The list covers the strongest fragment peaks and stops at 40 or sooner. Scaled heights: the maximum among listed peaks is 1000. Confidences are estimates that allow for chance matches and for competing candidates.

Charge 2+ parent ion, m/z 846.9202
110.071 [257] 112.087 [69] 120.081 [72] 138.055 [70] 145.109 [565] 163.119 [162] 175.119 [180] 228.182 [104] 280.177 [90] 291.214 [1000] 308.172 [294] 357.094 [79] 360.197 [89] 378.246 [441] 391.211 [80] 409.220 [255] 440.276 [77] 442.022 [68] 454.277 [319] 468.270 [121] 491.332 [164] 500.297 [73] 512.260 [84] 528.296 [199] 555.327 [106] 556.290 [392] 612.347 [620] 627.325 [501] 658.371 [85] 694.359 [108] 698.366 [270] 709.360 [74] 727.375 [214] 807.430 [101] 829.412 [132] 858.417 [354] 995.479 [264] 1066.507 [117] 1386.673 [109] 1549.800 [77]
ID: (+144.10)-YTFAAHMDGTYK(+144.10)
Est. probability: 99%
Molecular formula: C72[13C]6H113N17[15N]2O21S | Calculated monoisotopic mass: 1691.8221 Da | Matched intensity: 72% | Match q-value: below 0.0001 | Protein: Transmembrane emp24 domain-containing protein 2 (Tmed2, Q9R0Q3) | Residues: 80-91 | Species: Mus musculus | Precursor neutral mass: 1691.826 Da | Residues whose order the peaks leave open: none
Fragment annotation:
110.071 [257] [immonium H] 112.087 [69] [?] 120.081 [72] [immonium F] 138.055 [70] [?] 145.109 [565] [whole tag] 163.119 [162] [?] 175.119 [180] [?] 228.182 [104] [?] 280.177 [90] [a(1)] 291.214 [1000] [y(1)] 308.172 [294] [b(1)] 357.094 [79] [?] 360.197 [89] [?] 378.246 [441] [?] 391.211 [80] [b(2)-H2O] 409.220 [255] [b(2)] 440.276 [77] [?] 442.022 [68] [?] 454.277 [319] [y(2)] 468.270 [121] [?] 491.332 [164] [?] 500.297 [73] [?] 512.260 [84] [?] 528.296 [199] [a(3)] 555.327 [106] [y(3)] 556.290 [392] [b(3)] 612.347 [620] [y(4)] 627.325 [501] [b(4)] 658.371 [85] [?] 694.359 [108] [?] 698.366 [270] [b(5)] 709.360 [74] [y(5)-H2O] 727.375 [214] [y(5)] 807.430 [101] [?] 829.412 [132] [?] 858.417 [354] [y(6)] 995.479 [264] [y(7)] 1066.507 [117] [y(8)] 1386.673 [109] [?] 1549.800 [77] [?]

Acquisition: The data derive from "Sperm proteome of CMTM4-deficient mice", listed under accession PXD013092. Species sampled: Mus musculus. Conditions of this sample: material: sperm; itraq mix: Cmtm4 knockout and wild type. For digestion, trypsin was used. The instrument used was Q Exactive.